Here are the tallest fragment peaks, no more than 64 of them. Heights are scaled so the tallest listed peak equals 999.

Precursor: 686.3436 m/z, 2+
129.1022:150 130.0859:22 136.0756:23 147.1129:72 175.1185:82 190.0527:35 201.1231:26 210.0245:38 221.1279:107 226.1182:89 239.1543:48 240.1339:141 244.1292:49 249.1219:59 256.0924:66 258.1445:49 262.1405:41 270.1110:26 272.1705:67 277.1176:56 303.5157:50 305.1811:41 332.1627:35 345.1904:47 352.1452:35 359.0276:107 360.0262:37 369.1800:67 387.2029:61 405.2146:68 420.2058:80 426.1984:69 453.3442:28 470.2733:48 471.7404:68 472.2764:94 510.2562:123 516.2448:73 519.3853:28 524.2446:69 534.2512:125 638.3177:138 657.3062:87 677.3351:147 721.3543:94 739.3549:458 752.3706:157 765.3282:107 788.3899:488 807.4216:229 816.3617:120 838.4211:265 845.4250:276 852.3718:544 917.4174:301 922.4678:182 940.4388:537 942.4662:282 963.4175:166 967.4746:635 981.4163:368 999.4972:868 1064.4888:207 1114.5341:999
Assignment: EKFEVTGATFDK (high, 99%)
Matched intensity: 36%
Source protein: FAD-binding domain-containing protein (CHLRE_16g690431v5, A8JAG1)
Neutral mass: 1370.673 Da
Stretches of unproven order: E1-K2, G7-A8, T9-F10
Identified fragments: [(129.1022, "y1-H2O"), (130.0859, "y1-NH3"), (147.1129, "y1"), (240.1339, "b2-H2O"), (244.1292, "y2-H2O"), (258.1445, "b2"), (262.1405, "y2"), (387.2029, "b3-H2O"), (405.2146, "b3"), (510.2562, "y4"), (516.2448, "b4-H2O"), (534.2512, "b4"), (638.3177, "y6"), (677.3351, "p-H2O^2"), (721.3543, "y7-H2O"), (739.3549, "y7"), (838.4211, "y8"), (967.4746, "y9"), (1114.5341, "y10")]

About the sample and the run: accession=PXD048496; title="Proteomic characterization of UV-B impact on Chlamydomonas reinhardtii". The sample is from Chlamydomonas reinhardtii. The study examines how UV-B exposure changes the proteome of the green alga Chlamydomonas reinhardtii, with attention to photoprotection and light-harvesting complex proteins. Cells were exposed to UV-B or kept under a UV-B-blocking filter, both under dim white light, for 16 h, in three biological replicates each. Sample details: material: cells, membrane-enriched pellet; treatment: control (UV-B blocked); time: 16 h; medium: High Salt Medium. Peptides were generated by digestion with trypsin. The spectra were recorded on Q Exactive HF.